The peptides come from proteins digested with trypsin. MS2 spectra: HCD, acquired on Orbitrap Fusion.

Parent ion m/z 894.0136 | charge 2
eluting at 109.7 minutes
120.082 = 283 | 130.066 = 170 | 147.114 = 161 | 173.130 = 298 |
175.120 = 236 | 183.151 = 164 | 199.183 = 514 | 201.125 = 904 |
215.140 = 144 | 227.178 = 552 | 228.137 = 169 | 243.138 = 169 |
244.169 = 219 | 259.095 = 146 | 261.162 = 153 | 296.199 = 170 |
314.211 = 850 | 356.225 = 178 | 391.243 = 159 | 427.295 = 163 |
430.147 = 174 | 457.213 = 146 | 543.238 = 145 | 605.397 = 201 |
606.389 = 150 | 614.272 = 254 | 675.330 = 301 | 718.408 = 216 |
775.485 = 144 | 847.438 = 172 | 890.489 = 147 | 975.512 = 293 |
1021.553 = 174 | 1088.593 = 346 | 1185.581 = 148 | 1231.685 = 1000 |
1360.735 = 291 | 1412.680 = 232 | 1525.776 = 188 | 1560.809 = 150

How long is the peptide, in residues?
Residues: 16.

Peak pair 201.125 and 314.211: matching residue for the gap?
Gap of 113.086 observed, consistent with residue mass 113.084 for leucine or isoleucine (L/I).

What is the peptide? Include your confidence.
TVLLEPIMDVSVVFPK (0.99)

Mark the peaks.
imm F = 120.082, y1 = 147.114, a2 = 173.130, int LL-28 = 199.183, b2 = 201.125, int LE-28 = 215.140, int LL = 227.178, int LE = 243.138, y2 = 244.169, b3-18 = 296.199, b3 = 314.211, y3 = 391.243, b4 = 427.295, int PIMD = 457.213, y7 = 775.485, y9 = 1021.553, y11 = 1231.685, y12 = 1360.735

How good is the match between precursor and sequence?
The expected m/z is 894.0048, making the error +9.8 ppm.

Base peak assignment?
The signal at m/z 1231.685 is annotated y11: the last 11 residues (PIMDVSVVFPK), charge 1+.